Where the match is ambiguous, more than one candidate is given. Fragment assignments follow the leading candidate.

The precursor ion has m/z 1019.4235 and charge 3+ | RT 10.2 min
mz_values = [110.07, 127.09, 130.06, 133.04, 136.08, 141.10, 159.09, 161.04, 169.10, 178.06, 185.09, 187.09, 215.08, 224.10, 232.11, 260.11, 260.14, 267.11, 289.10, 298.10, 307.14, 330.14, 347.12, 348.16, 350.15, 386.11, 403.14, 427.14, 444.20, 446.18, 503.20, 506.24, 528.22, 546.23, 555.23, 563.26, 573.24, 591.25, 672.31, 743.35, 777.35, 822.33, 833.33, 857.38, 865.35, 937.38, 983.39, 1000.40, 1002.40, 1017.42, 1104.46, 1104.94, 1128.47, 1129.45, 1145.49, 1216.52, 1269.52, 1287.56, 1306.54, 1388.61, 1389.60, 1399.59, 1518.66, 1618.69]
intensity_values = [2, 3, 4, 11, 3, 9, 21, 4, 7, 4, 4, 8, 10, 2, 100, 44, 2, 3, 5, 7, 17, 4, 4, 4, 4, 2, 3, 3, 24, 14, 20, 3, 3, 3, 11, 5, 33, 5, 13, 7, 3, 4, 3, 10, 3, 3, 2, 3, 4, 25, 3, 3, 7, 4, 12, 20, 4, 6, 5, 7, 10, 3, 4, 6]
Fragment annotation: none
Putative IDs: unknown
Measured neutral mass: 3055.249 Da

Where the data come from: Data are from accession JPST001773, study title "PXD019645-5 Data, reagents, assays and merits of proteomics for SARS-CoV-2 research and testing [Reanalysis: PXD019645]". Protease for the digest: trypsin. The mass spectrometer was Orbitrap Fusion Lumos.